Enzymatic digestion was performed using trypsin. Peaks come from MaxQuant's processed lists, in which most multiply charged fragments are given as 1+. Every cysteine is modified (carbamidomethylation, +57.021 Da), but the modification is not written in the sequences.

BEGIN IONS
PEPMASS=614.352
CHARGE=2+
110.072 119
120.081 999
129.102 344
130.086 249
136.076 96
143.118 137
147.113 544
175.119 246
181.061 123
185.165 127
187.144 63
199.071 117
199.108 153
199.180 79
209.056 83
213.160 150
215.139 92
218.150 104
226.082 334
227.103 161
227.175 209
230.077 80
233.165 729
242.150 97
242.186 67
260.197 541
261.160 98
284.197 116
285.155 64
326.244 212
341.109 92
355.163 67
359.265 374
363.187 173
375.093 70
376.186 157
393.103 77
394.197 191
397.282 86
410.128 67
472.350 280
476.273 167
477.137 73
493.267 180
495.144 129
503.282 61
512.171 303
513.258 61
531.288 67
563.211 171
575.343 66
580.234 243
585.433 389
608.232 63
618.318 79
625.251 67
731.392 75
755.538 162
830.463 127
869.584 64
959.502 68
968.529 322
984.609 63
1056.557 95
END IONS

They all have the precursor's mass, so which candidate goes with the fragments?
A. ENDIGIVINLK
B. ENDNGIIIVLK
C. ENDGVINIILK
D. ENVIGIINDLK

Choose B, ENDNGIIIVLK. b and y ion matches: 4 for A, 8 for B, 4 for C and 4 for D.

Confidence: 0.99
Labelled peaks:
147.113,y1
260.197,y2
585.433,y5
359.265,y3
129.102,y1-18
226.082,b2-18
512.171,b5-18
472.350,y4
130.086,y1-17
326.244,internal-IIV
755.538,y7
284.197,internal-GII
341.109,b3-18
397.282,internal-GIII
242.186,y2-18
625.251,b6-18
869.584,y8
285.155,internal-NGI
984.609,y9